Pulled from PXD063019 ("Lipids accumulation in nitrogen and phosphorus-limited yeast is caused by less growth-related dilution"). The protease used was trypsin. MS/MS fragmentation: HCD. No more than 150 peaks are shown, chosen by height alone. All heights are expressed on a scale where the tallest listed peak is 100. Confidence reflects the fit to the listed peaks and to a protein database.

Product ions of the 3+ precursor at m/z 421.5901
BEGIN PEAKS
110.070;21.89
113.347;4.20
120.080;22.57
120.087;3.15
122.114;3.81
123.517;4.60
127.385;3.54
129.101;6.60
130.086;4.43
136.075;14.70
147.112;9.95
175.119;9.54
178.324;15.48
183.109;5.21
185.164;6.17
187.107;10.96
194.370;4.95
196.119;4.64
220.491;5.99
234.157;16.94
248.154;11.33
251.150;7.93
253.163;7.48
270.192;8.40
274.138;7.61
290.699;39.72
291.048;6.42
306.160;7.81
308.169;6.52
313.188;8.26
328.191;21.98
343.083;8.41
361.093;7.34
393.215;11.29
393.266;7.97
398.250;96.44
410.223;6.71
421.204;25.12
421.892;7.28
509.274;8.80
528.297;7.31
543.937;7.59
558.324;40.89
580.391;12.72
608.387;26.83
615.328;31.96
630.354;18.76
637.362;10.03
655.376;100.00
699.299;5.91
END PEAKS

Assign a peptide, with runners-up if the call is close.
LRQPLPPSGVAK (99%)

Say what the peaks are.
mz,ion
129.101,y1-18
130.086,y1-17
147.112,y1
248.154,b4^2
253.163,b2-17
270.192,b2
328.191,y7^2
398.250,b3
509.274,internal-PPSGVA
558.324,y6
580.391,a5
608.387,b5
637.362,y7-18
655.376,y7

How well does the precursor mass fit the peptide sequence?
m/z calculated: 421.5908. Resulting error: -1.7 ppm.

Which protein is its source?
FGENESH: predicted gene_2.420 protein (FGENESH: predicted gene_2.420, A0A0K3CA39, Rhodotorula toruloides), residues 335 to 346 (shared; other genes: 2).

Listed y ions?
y1, y6 and y7.